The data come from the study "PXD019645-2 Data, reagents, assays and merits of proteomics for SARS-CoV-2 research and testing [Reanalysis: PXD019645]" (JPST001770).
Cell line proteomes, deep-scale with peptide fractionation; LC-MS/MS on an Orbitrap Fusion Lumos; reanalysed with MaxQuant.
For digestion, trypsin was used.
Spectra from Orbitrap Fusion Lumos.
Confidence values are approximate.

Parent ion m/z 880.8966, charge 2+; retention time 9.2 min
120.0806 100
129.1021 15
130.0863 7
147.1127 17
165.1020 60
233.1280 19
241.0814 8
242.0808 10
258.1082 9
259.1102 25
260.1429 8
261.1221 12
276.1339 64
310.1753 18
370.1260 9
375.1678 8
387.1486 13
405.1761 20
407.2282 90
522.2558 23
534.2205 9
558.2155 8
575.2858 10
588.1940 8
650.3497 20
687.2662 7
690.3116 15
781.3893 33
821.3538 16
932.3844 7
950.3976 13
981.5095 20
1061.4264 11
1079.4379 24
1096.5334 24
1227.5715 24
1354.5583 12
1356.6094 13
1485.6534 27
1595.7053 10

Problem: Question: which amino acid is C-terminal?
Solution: Lysine, symbol K.

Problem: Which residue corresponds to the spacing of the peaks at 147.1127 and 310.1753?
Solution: The residue mass of tyrosine (Y) is 163.0633, which matches the gap of 163.0626.

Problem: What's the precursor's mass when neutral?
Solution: 1759.779 Da, calculated as (m/z − 1.00728) × 2.

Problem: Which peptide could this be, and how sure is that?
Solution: FQEEMDTVMKDPYK
Assignment confidence: almost certain

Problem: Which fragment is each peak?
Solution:
immonium F: 120.0806
y3+: 407.2282
b2+: 276.1339
y6+: 781.3893
y12+: 1485.6534
b2-NH3+: 259.1102
y10+: 1227.5715
y9+: 1096.5334
y4+: 522.2558
y5+: 650.3497
y8+: 981.5095
b3+: 405.1761
int PY-CO: 233.1280
y2+: 310.1753
y1+: 147.1127
y1-H2O+: 129.1021
int QEE: 387.1486
y11+: 1356.6094
b11+: 1354.5583
int PY: 261.1221
y13-H2O+: 1595.7053
b4+: 534.2205
int QE: 258.1082
int MK: 260.1429
int MKD: 375.1678
y1-NH3+: 130.0863

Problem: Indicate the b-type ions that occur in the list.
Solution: b2, b3, b4 and b11.

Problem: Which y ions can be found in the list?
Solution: y1, y2, y3, y4, y5, y6, y8, y9, y10, y11 and y12.

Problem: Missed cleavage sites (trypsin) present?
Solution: The chain stayed uncut after K10, which makes 1.

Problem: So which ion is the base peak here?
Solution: Assignment for m/z 120.0806: immonium F, i.e. the immonium ion of phenylalanine.